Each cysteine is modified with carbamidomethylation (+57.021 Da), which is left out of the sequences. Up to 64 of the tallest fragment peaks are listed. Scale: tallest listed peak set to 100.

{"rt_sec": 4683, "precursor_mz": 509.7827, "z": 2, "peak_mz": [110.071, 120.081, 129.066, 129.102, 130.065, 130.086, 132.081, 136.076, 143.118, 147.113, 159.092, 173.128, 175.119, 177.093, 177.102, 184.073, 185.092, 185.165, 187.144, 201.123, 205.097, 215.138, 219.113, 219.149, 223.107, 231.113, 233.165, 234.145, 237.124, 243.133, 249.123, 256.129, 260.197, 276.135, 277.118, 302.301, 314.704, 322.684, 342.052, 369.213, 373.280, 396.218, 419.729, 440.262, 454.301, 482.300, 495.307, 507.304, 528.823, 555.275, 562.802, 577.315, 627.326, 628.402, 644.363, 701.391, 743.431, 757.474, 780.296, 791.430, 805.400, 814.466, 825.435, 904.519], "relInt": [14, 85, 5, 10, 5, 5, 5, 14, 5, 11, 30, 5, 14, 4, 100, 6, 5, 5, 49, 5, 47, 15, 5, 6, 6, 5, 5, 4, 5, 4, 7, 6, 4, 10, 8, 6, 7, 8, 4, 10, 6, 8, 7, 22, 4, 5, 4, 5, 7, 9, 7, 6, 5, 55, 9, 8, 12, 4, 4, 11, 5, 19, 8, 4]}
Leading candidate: GFADPSALLK (99%)
Elemental formula: C47H75N11O14 | Monoisotopic mass: 1017.5495 Da | Error: +1.3 ppm | Explained intensity: 51% | Bonds covered: 6 of 9 | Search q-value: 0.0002 | Source protein: Deoxyhypusine hydroxylase (LIA1, A0A0F7SJR0) | Organism: Phaffia rhodozyma | Order not shown by the fragments: G1-F2, P5-A7
Peak identities: {"147.113": "y1", "260.197": "y2", "373.280": "y3", "628.402": "y6", "314.704": "y6++", "743.431": "y7", "814.466": "y8", "205.097": "b2", "276.135": "b3", "129.102": "y1-H2O", "130.086": "y1-NH3", "177.102": "a2", "185.092": "int. PS", "219.113": "int. FA", "256.129": "int. PSA", "369.213": "int. PSAL", "482.300": "int. PSALL", "120.081": "immonium F"}

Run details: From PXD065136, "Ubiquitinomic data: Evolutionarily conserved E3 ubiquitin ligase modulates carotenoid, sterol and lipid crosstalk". In terms of species, the sample is from Phaffia rhodozyma. Protease for the digest: trypsin. Note that the data were acquired on Q Exactive HF-X with HCD fragmentation.